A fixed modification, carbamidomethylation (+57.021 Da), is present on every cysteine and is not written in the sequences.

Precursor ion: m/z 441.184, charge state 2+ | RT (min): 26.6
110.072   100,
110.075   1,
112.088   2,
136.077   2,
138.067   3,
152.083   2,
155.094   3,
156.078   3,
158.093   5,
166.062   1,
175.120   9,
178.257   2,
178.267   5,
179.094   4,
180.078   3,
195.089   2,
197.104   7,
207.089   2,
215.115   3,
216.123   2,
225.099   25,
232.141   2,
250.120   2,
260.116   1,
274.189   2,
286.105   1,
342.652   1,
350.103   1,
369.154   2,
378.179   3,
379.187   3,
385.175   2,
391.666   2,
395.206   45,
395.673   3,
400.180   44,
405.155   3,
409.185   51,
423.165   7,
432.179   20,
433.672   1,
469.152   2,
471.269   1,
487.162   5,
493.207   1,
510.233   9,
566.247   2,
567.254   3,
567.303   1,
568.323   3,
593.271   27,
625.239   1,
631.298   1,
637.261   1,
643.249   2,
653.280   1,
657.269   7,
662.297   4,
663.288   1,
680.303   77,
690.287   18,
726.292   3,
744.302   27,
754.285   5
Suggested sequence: HSM(ox)DYGR
Reliability: near certain
Not ruled out: none found
Mods: oxidation on M3
Monoisotopic mass: 880.3498 Da
Explained intensity: 76%
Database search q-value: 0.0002
Stretches of unproven order: none
What each peak is: 110.072 (immonium H), 112.088 (immonium R-NH3), 136.077 (immonium Y), 158.093 (y(1)-NH3), 175.120 (y(1)), 197.104 (a(2)), 207.089 (b(2)-H2O), 215.115 (y(2)-NH3), 225.099 (b(2)), 232.141 (y(2)), 350.103 (int SM(ox)D), 378.179 (y(3)-NH3), 395.206 (y(3)), 409.185 (parent-CH4SO^2), 423.165 (b(4)-CH4SO), 432.179 (parent-H2O^2), 469.152 (b(4)-H2O), 487.162 (b(4)), 493.207 (y(4)-NH3), 510.233 (y(4)), 593.271 (y(5)-CH4SO), 643.249 (b(6)-CH4SO), 657.269 (y(5)), 680.303 (y(6)-CH4SO), 726.292 (y(6)-H2O), 744.302 (y(6))

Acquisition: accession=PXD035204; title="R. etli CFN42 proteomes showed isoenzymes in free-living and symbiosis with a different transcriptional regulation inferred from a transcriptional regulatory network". This one is from Rhizobium etli CFN 42. Sample conditions: strain: CFN42; material: bacteroids from root nodules; setting: symbiosis with Phaseolus vulgaris; time: 18 days post-inoculation. Protease used: trypsin. Instrument and fragmentation method: LTQ, HCD.